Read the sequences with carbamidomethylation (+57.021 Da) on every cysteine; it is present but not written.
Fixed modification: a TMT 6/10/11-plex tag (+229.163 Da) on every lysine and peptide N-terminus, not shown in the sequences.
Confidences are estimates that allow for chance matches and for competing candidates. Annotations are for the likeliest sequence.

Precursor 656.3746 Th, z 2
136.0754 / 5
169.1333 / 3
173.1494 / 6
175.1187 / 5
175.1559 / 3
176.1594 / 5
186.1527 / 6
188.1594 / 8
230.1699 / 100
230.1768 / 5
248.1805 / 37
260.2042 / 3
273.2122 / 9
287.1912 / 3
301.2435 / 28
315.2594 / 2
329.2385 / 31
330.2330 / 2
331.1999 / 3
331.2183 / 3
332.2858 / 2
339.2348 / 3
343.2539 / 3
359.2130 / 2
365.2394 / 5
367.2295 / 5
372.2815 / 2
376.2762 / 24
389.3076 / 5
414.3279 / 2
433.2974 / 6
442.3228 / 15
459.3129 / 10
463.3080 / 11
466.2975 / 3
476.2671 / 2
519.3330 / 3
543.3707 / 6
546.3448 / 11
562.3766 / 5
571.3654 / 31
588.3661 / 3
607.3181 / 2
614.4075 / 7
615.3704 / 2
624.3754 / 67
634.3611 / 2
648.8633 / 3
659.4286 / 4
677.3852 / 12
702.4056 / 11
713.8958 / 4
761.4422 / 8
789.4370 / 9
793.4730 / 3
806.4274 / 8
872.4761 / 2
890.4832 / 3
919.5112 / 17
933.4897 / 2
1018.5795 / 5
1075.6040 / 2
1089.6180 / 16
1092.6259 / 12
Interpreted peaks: 376.2762 [y1 +K], 329.2385 [b1 +V], 442.3228 [b2 +L], 571.3654 [b3 +E], 702.4056 [b4 +M], 789.4370 [b5 +S], 459.3129 [y2-CH4SO], 546.3448 [y3-CH4SO], 677.3852 [y4-CH4SO], 806.4274 [y5-CH4SO], 919.5112 [y6-CH4SO], 872.4761 [b6-CH4SO], 301.2435 [a1], 414.3279 [a2], 543.3707 [a3], 761.4422 [a5], 624.3754 [parent-CH4SO++], 230.1699 [intact tag]
Interpretation: VLEMSM[Oxidation]K (prob. 0.98)
Mods: oxidation on M6
Chemical formula: C51[13C]8H104N10[15N]2O16S2
Mass error: +0.2 ppm
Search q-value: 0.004
Stretches of unproven order: none

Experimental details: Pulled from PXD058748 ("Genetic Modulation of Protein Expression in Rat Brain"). The sample analysed here came from Rattus norvegicus. Recorded for this sample: material: whole brain. The digestion used trypsin. Fragment spectra were generated by HCD and measured on Orbitrap Fusion.